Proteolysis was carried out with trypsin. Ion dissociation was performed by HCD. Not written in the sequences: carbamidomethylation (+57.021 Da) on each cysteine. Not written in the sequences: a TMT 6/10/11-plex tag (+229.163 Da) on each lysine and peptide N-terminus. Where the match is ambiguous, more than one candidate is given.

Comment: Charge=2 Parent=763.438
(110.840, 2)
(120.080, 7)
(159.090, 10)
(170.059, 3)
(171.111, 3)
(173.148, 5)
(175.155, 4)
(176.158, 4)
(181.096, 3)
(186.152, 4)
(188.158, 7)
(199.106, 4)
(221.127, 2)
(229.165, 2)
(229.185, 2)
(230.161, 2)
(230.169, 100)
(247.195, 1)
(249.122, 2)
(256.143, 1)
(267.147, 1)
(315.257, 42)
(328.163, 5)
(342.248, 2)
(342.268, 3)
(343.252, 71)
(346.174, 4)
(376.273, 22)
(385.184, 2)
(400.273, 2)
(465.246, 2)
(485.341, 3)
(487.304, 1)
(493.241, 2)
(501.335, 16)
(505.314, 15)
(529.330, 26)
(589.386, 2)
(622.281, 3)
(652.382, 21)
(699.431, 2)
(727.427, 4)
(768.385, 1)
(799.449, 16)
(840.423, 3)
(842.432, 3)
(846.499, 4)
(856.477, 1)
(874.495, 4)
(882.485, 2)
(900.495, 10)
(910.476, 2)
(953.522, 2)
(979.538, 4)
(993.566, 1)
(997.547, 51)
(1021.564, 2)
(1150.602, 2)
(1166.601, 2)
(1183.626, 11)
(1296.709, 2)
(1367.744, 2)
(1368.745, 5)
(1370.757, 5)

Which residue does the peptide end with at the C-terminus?
Lysine, i.e. K.

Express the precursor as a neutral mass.
Subtract 1.00728 from the m/z and multiply the result by 2: 1524.861 Da.

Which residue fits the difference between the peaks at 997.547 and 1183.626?
The spacing comes out at 186.079. That corresponds to tryptophan (W), residue mass 186.079.

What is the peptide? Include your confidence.
* LWPTFFEK: almost certain

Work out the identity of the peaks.
230.169 = intact tag | 343.252 = b1 | 997.547 = y6 | 315.257 = a1 | 529.330 = b2 | 376.273 = y1 | 652.382 = y3 | 501.335 = a2 | 799.449 = y4 | 505.314 = y2 | 1183.626 = y7 | 900.495 = y5 | 159.090 = Imm-W | 120.080 = Imm-F | 328.163 = int PTF-18 | 846.499 = a5 | 727.427 = b4 | 199.106 = int PT | 346.174 = int PTF | 979.538 = y6-18 | 874.495 = b5 | 181.096 = int PT-18 | 622.281 = int PTFFE | 171.111 = int PT-28 | 1021.564 = b6 | 385.184 = int WPT | 493.241 = int PTFF | 221.127 = int TF-28 | 699.431 = a4 | 1166.601 = y7-17 | 249.122 = int TF | 882.485 = y5-18 | 1150.602 = b7 | 856.477 = b5-18 | 993.566 = a6 | 487.304 = y2-18

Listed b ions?
b1, b2, b4, b5, b6 and b7.

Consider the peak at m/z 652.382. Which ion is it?
It is y3 at m/z 652.382: the last 3 residues (FEK), charge 1+.

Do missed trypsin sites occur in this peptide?
None.